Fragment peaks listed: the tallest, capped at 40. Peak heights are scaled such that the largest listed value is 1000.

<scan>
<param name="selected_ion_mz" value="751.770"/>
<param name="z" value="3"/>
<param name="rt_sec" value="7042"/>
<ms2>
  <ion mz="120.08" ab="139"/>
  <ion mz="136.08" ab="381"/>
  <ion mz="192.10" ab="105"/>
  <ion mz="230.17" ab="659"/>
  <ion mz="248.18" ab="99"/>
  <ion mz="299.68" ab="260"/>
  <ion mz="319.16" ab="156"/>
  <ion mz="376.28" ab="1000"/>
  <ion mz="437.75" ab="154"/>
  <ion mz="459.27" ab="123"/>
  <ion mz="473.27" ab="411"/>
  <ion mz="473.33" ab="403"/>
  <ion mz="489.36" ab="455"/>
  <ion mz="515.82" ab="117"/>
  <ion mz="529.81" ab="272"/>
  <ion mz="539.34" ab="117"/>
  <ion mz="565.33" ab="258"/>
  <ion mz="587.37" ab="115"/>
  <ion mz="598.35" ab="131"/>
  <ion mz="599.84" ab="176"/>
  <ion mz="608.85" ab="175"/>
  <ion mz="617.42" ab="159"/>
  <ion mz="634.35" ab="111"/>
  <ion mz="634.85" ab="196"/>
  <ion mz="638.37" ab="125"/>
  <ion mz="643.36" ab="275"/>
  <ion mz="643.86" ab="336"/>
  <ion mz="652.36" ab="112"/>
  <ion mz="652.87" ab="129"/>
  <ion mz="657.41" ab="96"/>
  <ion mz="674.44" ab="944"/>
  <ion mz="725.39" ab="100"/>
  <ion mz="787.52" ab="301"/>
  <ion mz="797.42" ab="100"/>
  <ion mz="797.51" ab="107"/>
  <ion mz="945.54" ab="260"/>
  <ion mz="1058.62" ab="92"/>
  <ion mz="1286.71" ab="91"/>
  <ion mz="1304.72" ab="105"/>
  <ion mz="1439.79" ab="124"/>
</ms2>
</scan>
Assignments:
- 376.28: y1
- 489.36: y2
- 617.42: y3
- 674.44: y4
- 787.52: y5
- 598.35: b3
- 299.68: b3++
- 437.75: b5++
- 945.54: b6
- 473.27: b6++
- 1058.62: b7
- 529.81: b7++
- 565.33: b8++
- 608.85: b9++
- 652.36: b10++
- 657.41: y4-NH3
- 599.84: b9-H2O++
- 643.36: b10-H2O++
- 136.08: imm Y
- 230.17: intact tag
- 643.86: b10-H2O++ isotope
- 652.87: b10++ isotope
Likeliest peptide: [TMT6plex]-RPDLYAIASSYIGQLK[TMT6plex], 0.99
Mods: a TMT 6/10/11-plex tag on the N-terminus and a TMT 6/10/11-plex tag on K16; Calculated mass: 2252.2934 Da; Intensity explained: 74%; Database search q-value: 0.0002; Protein: THO complex subunit 2 (tho2, E2QCS8); Position in protein: 1226-1241; Observed mass: 2252.288 Da

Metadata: Sample: Drosophila melanogaster. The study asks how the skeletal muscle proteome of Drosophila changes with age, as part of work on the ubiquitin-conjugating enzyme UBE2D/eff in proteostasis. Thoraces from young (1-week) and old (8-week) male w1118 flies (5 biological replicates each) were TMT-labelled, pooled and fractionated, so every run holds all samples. Sample details: run type: fraction series; strain: w1118; material: thorax (skeletal muscle), male; mixed conditions: age 1 week and 8 weeks; fraction: 15. Digestion of the proteins employed trypsin. Acquisition details: instrument Orbitrap Fusion, fragmentation HCD.